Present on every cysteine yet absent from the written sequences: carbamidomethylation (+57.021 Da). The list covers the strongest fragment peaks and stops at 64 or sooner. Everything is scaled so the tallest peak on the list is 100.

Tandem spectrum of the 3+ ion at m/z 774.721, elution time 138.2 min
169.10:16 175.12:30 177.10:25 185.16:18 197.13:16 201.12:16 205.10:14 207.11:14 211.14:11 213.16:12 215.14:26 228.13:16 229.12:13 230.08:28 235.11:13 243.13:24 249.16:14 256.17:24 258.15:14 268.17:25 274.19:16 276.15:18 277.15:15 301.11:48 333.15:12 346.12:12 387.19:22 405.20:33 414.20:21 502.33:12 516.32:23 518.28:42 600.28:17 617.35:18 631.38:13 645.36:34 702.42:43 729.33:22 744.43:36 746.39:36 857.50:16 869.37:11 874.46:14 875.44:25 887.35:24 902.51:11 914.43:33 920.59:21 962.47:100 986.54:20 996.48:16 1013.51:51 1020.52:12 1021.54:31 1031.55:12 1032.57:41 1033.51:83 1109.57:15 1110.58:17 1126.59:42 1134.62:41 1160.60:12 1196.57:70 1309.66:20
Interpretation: GFQGNLEPAVLYASEEVIEEK (secure)
PTMs: none
Monoisotopic mass: 2321.1427 Da
Intensity explained: 62%
Bonds covered: 13 of 20
Protein: Uroporphyrinogen decarboxylase (hemE, O66667)
Protein's organism: Aquifex aeolicus
Measured neutral mass: 2321.141 Da
Stretches of unproven order: G1-F2, G4-A9, E20-K21
Annotated peaks: 276.15 (y2) | 405.20 (y3) | 518.28 (y4) | 617.35 (y5) | 746.39 (y6) | 875.44 (y7) | 962.47 (y8) | 1033.51 (y9) | 1196.57 (y10) | 1309.66 (y11) | 205.10 (b2) | 333.15 (b3) | 914.43 (b9) | 1013.51 (b10) | 1126.59 (b11) | 258.15 (y2-H2O) | 387.19 (y3-H2O) | 600.28 (b6-NH3) | 729.33 (b7-NH3) | 996.48 (b10-NH3) | 1109.57 (b11-NH3) | 177.10 (a2) | 169.10 (internal-PA) | 185.16 (internal-VL-CO) | 201.12 (internal-EV-CO) | 207.11 (internal-YA-CO) | 213.16 (internal-VL) | 215.14 (internal-LE-CO) | 228.13 (internal-NL) | 229.12 (internal-EV) | 235.11 (internal-YA) | 243.13 (internal-LE) | 249.16 (internal-LY-CO) | 268.17 (internal-PAV) | 277.15 (internal-LY) | 346.12 (internal-SEE) | 414.20 (internal-GNLE) | 1110.58 (b11-NH3 iso1)

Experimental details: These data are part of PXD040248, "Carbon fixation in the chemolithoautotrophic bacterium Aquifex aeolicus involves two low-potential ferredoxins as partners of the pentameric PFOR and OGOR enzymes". The sample derives from Aquifex aeolicus. The sample: strain: VF5; material: cells; medium: SME mineral medium with thiosulfate under H2/CO2; time: late exponential phase; extract: total protein extract (5% SDS), S-Trap digestion. The protein sample was treated with trypsin for digestion. Setup: Q Exactive, HCD.